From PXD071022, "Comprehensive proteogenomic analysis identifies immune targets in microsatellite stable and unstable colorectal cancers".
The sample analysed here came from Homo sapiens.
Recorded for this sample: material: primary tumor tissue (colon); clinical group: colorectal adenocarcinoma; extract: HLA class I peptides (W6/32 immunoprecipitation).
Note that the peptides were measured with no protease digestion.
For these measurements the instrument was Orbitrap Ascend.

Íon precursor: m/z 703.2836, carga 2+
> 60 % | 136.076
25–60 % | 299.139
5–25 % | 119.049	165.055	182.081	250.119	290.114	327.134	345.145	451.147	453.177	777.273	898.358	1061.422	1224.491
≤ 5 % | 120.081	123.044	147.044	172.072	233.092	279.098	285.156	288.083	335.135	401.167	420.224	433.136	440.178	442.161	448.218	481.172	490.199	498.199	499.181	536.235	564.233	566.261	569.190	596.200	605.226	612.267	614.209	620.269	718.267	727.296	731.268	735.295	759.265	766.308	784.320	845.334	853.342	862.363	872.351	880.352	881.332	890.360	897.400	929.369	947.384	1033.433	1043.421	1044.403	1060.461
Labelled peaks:
- 182.081: y1 +Y
- 345.145: y2 +Y
- 327.134: b2 +YY
- 442.161: b3 +D
- 499.181: b4 +G
- 614.209: b5 +D
- 727.296: b6 +I
- 784.320: b7 +G
- 898.358: b8 +N
- 1061.422: b9 +Y
- 1224.491: b10 +Y
- 490.199: y3-H2O
- 605.226: y4-NH3
- 890.360: y7-NH3
- 947.384: y8-NH3
- 481.172: b4-H2O
- 596.200: b5-H2O
- 766.308: b7-H2O
- 880.352: b8-H2O
- 881.332: b8-NH3
- 1043.421: b9-H2O
- 1044.403: b9-NH3
- 299.139: a2
- 1033.433: a9
- 172.072: GN internal
- 279.098: YD internal
- 285.156: IGN internal
- 288.083: DGD internal
- 335.135: GNY internal
- 401.167: DGDI internal
- 448.218: IGNY internal
- 451.147: YDGD internal
- 498.199: GNYY internal
- 136.076: imm. Y
Peptide call: YYDGDIGNYYY (prob. 0.80); or YYYDGDIGNYY (prob. 0.10)